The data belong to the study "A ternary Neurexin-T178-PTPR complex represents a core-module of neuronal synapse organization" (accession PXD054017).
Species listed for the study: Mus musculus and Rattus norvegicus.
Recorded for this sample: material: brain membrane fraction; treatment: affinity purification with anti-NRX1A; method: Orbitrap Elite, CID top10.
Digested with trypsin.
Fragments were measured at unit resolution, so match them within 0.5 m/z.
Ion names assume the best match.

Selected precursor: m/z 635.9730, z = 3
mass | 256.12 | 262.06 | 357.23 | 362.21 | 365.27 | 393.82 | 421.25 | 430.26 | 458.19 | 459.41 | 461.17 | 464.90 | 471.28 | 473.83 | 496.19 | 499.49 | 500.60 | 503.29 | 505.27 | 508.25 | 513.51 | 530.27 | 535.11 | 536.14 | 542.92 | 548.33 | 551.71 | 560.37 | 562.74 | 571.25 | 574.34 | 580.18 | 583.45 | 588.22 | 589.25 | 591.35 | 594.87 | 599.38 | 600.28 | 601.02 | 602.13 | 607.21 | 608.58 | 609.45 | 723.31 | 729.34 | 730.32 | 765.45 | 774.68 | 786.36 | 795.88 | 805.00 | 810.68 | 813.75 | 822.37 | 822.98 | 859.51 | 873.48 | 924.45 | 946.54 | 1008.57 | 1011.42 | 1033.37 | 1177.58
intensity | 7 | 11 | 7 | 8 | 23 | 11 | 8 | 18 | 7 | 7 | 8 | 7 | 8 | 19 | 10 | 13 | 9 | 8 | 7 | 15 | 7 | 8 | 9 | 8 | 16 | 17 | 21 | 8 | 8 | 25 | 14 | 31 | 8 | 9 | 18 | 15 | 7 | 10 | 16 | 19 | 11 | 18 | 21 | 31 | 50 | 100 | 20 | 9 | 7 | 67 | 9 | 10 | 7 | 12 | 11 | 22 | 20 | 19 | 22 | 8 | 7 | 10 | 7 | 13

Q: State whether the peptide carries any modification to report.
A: Yes. To be listed: carbamidomethylation on C15.

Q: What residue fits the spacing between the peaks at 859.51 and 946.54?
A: The residue matching the gap of 87.03 is serine (S), residue mass 87.03.

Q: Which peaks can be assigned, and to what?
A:
262.06: y2
535.11: y4
729.34: y6
365.27: y6 2+
786.36: y7
393.82: y7 2+
873.48: y8
530.27: b5
859.51: b8
430.26: b8 2+
946.54: b9
473.83: b9 2+
1033.37: b10
1177.58: b12
822.98: b16 2+
357.23: y3-H2O
723.31: y14-H2O 2+
600.28: b6-NH3
464.90: b9-H2O 2+
508.25: b10-H2O 2+
551.71: b11-H2O 2+

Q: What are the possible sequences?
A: RASQSSLESSSGPPC(+57.02)IRS
Confidence: high, 99%
Runners-up: none close

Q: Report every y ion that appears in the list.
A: y2, y4, y6, y7 and y8.

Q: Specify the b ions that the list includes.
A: b5, b8, b9, b10, b12 and b16.

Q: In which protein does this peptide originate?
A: Regulating synaptic membrane exocytosis protein 1 (Rims1, Q99NE5, Mus musculus), residues 1446 to 1463; number of other genes with the same peptide: 1.